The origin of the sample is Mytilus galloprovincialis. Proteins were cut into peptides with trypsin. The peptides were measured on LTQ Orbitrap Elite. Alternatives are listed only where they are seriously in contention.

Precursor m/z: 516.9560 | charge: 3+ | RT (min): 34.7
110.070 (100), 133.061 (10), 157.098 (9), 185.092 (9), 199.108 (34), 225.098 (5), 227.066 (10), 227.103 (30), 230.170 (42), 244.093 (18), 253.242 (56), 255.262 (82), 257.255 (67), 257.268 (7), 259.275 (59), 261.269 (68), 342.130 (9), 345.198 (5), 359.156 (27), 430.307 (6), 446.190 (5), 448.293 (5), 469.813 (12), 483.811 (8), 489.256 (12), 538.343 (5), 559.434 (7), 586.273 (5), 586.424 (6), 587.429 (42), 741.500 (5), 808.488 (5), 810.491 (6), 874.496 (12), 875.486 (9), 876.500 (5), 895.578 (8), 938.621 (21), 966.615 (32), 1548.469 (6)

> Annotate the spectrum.
133.06 y1 +N; 359.16 y3 +PE; 446.19 y4 +S; 587.43 b1 +[+229.1629]-K[+229.1629]; 741.50 b3 +PG; 895.58 b5 +PG; 448.29 b5^2; 966.62 b6 +A; 483.81 b6^2; 244.09 y2-18; 342.13 y3-17; 559.43 a1; 938.62 a6; 110.07 imm. H; 230.17 tag ion

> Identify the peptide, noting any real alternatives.
[+229.1629]-K[+229.1629]PGPGAHSPEN (confident)

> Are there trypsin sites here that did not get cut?
None.

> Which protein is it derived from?
Outer dense fiber protein 3 (MGAL_10B080979, A0A8B6DGA0), residues 212 to 222.